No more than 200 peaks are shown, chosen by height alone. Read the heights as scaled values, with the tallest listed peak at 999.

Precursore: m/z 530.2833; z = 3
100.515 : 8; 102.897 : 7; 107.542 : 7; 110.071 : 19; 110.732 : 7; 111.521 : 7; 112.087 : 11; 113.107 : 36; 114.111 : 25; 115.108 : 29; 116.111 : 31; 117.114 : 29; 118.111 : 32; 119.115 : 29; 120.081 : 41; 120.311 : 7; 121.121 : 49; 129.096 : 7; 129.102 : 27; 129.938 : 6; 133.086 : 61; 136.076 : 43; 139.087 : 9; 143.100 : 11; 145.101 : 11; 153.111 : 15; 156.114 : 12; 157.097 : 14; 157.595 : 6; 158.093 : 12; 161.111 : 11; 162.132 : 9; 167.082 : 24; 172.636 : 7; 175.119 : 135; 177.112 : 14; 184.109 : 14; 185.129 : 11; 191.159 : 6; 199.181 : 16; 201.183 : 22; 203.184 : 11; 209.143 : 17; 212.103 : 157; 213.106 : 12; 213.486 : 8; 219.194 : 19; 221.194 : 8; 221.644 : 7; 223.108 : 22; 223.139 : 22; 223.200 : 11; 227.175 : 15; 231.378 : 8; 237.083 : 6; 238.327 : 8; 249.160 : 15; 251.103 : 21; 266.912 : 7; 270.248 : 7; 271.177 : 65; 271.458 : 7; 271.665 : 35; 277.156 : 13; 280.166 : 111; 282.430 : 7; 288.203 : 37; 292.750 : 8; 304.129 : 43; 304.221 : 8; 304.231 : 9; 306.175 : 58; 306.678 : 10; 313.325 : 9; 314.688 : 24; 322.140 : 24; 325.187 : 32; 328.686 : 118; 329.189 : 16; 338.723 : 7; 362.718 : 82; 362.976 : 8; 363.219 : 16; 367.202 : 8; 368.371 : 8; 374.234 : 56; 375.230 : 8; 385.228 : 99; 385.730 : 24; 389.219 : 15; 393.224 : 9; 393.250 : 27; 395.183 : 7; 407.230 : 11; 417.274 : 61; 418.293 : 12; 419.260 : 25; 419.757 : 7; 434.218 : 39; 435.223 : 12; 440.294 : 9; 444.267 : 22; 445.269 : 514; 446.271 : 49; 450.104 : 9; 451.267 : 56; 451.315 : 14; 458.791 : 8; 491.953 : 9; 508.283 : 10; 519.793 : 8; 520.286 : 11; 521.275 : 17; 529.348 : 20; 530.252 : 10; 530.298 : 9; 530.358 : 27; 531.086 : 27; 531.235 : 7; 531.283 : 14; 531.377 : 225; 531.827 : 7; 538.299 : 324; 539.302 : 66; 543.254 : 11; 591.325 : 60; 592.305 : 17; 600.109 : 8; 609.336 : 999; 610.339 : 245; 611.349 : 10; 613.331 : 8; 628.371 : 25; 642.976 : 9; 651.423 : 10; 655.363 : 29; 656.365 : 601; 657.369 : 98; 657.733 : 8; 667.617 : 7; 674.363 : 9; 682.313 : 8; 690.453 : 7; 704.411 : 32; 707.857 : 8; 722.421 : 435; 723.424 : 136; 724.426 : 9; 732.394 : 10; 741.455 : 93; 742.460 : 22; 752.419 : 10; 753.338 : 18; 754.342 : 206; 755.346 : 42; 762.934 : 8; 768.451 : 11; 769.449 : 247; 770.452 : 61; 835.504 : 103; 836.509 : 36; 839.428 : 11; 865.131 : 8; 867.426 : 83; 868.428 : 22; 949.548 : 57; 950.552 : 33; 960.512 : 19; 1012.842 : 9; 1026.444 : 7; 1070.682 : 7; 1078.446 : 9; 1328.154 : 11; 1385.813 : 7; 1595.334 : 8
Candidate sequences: {"(+304.21)-S(+79.97)APNLLASYIR": 0.99}
PTMs: an iTRAQ 8-plex tag on the N-terminus and phosphorylation on S1; Formula: C61[13C]7H114N18[15N]O22P; Calculated monoisotopic mass: 1587.8329 Da; Mass error: -3.0 ppm; Intensity explained: 71%; Backbone bonds with an ion: 9 of 10; Neutral mass: 1587.828 Da; Order not shown by the fragments: S1-A2
Peaks accounted for: y5 = 609.336, b4-H3PO4 = 656.365, b2-H3PO4 = 445.269, y6 = 722.421, y4 = 538.299, b5-H3PO4 = 769.449, y5 iso1 = 610.339, b4 = 754.342, internal PN = 212.103, y6 iso1 = 723.424, y1 = 175.119, y7 = 835.504, b4-H3PO4 iso1 = 657.369, b5 = 867.426, y4 iso1 = 539.302, y2-NH3 = 271.177, b5-H3PO4 iso1 = 770.452, y5-H2O = 591.325, y8 = 949.548, y3 = 451.267, tag reporter = 121.121, b2-H3PO4 iso1 = 446.271, internal ASY-H2O = 304.129, imm Y = 136.076, b4 iso1 = 755.346, y2 = 288.203, tag reporter = 113.107, y7 iso1 = 836.509, y8 iso1 = 950.552, internal PNL = 325.187, tag reporter = 118.111, y6-H2O = 704.411, tag reporter = 116.111, tag reporter = 117.114, tag reporter = 115.108, tag reporter = 119.115, tag reporter = 114.111, internal ASY = 322.140, internal SY-CO = 223.108, b5 iso1 = 868.428, internal SY = 251.103, y4-NH3 = 521.275, y5-NH3 = 592.305, internal LL-CO = 199.181, internal YI-CO = 249.160, internal LL = 227.175, internal PN-CO = 184.109, internal YI = 277.156, y1-NH3 = 158.093, internal LASY = 435.223, internal PN iso1 = 213.106, a5 = 839.428, b2 = 543.254, y4-H2O = 520.286, imm R-NH3 = 112.087, internal LA = 185.129, y5 iso2 = 611.349, y6 iso2 = 724.426

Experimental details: In terms of species, the sample is from Phaeodactylum tricornutum. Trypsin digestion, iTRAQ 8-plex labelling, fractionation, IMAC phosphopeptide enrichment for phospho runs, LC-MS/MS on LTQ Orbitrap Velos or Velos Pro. Sample details: material: cells; fraction: fraction 1. Tandem mass spectra were obtained on LTQ Orbitrap Velos.